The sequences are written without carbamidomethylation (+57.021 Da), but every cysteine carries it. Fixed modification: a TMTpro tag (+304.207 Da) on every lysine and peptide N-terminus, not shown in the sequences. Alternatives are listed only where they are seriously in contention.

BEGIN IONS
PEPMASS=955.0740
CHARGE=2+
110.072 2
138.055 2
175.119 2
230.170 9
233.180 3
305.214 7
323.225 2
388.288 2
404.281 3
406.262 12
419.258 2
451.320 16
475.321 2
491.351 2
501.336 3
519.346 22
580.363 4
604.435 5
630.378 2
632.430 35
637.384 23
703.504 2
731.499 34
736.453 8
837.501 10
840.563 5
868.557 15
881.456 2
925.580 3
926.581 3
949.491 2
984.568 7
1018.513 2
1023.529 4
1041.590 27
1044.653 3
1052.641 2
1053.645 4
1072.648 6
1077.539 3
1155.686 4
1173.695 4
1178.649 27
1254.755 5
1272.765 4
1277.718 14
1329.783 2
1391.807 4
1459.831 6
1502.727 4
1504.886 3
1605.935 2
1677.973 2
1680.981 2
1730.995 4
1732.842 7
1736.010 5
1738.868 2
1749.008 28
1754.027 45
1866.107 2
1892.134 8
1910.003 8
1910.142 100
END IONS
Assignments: 451.320 [y_1+]; 580.363 [y_2+]; 637.384 [y_3+]; 736.453 [y_4+]; 837.501 [y_5+]; 984.568 [y_6+]; 1041.590 [y_7+]; 1178.649 [y_8+]; 1277.718 [y_9+]; 406.262 [b_1+]; 519.346 [b_2+]; 632.430 [b_3+]; 731.499 [b_4+]; 868.557 [b_5+]; 925.580 [b_6+]; 1072.648 [b_7+]; 1173.695 [b_8+]; 1272.765 [b_9+]; 1329.783 [b_10+]; 501.336 [b_2-H2O+]; 1155.686 [b_8-H2O+]; 1254.755 [b_9-H2O+]; 491.351 [a_2+]; 604.435 [a_3+]; 703.504 [a_4+]; 840.563 [a_5+]; 1044.653 [a_7+]; 110.072 [immonium H]; 305.214 [tag ion]
ID: TLIVHGFTVGEK
Conf.: 99%
Calculated monoisotopic mass: 1908.1330 Da
Precursor error: +0.2 ppm
Cleavages seen: 11 of 11
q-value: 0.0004
Protein: Isoleucine--tRNA ligase, mitochondrial (IARS2, A0A9F2WAB4)
Protein's organism: Python bivittatus
Measured neutral mass: 1908.133 Da
Residues whose order the peaks leave open: none

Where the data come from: Material from Python bivittatus was analysed. Sample details: material: heart ventricle tissue; mixed: pooled feeding timepoints (TMT multiplex). Proteolytic enzyme: trypsin. Instrument for these spectra: Q Exactive HF-X. Where isotope peaks gave a fragment's charge, it was converted to its singly charged m/z.